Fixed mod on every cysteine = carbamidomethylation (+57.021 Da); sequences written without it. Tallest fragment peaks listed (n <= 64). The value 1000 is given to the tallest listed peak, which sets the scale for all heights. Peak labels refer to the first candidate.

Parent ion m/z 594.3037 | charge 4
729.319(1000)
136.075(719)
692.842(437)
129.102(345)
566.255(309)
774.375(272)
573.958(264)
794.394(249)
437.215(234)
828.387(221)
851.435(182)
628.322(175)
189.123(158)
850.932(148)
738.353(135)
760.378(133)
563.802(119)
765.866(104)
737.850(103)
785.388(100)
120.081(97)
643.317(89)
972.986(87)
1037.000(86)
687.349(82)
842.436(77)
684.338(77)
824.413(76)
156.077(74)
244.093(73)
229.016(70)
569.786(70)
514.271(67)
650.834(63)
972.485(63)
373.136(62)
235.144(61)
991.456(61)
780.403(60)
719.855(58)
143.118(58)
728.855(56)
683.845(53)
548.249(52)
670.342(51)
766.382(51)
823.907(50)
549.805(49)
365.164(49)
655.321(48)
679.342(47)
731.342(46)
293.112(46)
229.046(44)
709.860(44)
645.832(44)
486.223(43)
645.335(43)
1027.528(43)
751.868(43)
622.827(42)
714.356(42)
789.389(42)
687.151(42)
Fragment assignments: y2+ +AV (189.123); y19+++ (687.349); b14++ (737.850); b15++ +L (794.394); b16++ +I (850.932); b18++ +QD (972.485); b19++ +E (1037.000); b14-H2O++ (728.855); b15-H2O++ (785.388); b16-NH3++ (842.436); b14++ iso1 (738.353); b16++ iso1 (851.435); b18++ iso1 (972.986)
Likeliest peptide: KADEGKKETSPESSLIQDEIAV (0.90)
PTMs: none
Elemental formula: C100H168N26O40
Error: -2.3 ppm
Matched intensity: 19%
Bonds covered: 7 of 21
Protein's organism: Homo sapiens
Likely co-fragmented peptide: KERNDAKNAVEEYVYEFRD, charge 4, m/z 594.54; its peaks: y3+ (437.215); y4+ (566.255); b5+ (643.317); y5+ (729.319); y6+ (828.387); y7+ (991.456); b9+ (1027.528)

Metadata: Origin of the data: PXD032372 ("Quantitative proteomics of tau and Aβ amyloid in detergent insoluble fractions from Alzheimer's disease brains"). The biological source of the sample is Homo sapiens. Recorded for this sample: material: frontal cortex; clinical group: Alzheimer's disease. Proteins were proteolysed with Lys-N. Instrument used: Orbitrap Eclipse. Fragmentation used: HCD.